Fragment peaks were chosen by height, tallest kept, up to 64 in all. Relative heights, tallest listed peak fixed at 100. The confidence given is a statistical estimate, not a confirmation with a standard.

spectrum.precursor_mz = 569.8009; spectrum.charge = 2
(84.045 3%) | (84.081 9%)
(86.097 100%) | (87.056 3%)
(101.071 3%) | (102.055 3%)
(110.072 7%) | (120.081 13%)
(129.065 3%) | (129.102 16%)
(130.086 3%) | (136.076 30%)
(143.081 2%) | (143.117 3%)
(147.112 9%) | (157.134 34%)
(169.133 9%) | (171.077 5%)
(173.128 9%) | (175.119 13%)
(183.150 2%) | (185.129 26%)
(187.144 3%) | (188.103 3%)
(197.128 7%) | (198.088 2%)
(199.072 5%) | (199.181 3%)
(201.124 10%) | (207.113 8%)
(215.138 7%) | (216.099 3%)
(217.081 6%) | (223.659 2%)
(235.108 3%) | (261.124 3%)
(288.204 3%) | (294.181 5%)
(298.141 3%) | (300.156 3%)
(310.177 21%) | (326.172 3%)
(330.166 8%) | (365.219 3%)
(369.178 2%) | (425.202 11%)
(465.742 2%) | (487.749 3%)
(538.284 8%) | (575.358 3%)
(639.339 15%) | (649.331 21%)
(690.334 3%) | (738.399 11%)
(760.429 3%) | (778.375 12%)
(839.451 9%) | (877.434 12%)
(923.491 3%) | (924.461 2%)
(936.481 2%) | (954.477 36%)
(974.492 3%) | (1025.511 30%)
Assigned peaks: y1 at 147.112, y2 at 310.177, y3 at 425.202, y4 at 538.284, y5 at 639.339, y6 at 738.399, y7 at 839.451, y8 at 954.477, y9 at 1025.511, b2 at 185.129, b3 at 300.156, y1-H2O at 129.102, y1-NH3 at 130.086, b9-H2O at 974.492, a2 at 157.134, internal TV-CO at 173.128, internal TL-CO at 187.144, internal TL-H2O at 197.128, internal DT-H2O at 199.072, internal TV at 201.124, internal TL at 215.138, internal DT at 217.081, internal TLD at 330.166, immonium K-NH3 at 84.081, immonium L/I at 86.097, immonium Y at 136.076
First choice: IADTVTLDYK
Confidence in the match: 0.99
Mods: none
Theoretical neutral mass: 1137.5918 Da
Source protein: chitin synthase (SMACR_01800, A0A8S9A744)
Location: 1009-1018
Taxon: Sordaria macrospora

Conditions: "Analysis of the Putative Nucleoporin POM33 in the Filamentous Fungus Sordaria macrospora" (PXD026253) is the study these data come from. The sample was prepared from Sordaria macrospora. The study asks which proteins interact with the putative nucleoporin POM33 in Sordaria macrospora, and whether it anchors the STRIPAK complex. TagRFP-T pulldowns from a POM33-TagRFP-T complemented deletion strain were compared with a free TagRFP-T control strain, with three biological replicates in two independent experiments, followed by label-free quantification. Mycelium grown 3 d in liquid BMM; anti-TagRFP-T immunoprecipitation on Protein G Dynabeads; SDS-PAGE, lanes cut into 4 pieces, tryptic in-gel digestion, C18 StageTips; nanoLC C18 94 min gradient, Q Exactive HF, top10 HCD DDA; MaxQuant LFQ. The sample: material: mycelium; medium: biomalt maize medium (BMM), liquid; time: 3 days growth; extract: anti-TagRFP-T pulldown, in-gel tryptic digest. The protein sample was treated with trypsin for digestion. Acquired on Q Exactive HF. The peak lists were processed by MaxQuant, which moves fragments of known charge to their 1+ m/z.